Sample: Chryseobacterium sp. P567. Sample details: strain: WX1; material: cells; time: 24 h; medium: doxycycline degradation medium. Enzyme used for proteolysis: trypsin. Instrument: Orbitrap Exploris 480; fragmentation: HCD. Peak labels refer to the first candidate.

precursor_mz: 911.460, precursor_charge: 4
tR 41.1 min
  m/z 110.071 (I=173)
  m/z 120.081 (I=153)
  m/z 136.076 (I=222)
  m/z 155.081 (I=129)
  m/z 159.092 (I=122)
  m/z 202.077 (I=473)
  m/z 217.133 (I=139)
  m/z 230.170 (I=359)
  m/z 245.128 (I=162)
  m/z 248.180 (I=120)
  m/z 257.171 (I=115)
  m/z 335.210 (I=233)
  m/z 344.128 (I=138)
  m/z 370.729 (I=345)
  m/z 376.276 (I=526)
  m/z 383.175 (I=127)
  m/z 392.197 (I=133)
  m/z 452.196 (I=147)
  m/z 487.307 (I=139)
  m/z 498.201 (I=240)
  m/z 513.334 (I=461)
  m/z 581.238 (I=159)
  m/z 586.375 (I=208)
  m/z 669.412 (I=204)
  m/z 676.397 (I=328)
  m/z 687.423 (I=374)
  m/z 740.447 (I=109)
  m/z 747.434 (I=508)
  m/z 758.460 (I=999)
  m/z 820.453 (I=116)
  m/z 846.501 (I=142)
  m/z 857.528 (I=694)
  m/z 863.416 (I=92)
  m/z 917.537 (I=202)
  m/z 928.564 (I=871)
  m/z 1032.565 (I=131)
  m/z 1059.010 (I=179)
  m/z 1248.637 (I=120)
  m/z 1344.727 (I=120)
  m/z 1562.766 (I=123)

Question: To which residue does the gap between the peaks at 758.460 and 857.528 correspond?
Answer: Between the peaks lies a gap of 99.068, matching valine (V), for which the residue mass is 99.068.

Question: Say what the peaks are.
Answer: {"immonium H": 110.071, "immonium F": 120.081, "immonium Y": 136.076, "internal PG": 155.081, "internal PF-CO": 217.133, "whole tag": 230.170, "internal PF": 245.128, "y2++": 257.171, "internal PMD": 344.128, "y1": 376.276, "internal PGPM": 383.175, "internal PFF": 392.197, "b3": 487.307, "internal PGPMD": 498.201, "y2": 513.334, "b4": 586.375, "b5-H2O": 669.412, "y3": 676.397, "b5": 687.423, "b6-H2O": 740.447, "y4": 747.434, "b6": 758.460, "y5": 846.501, "b7": 857.528, "y13++": 863.416, "y6": 917.537, "b8": 928.564, "y7": 1032.565, "y16++": 1059.010, "y9": 1248.637, "y12": 1562.766}

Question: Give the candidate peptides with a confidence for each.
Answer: [+229.1629]-GISVTAVAPGPMDTPFFYGQETDDAVAYHK[+229.1629] [99%]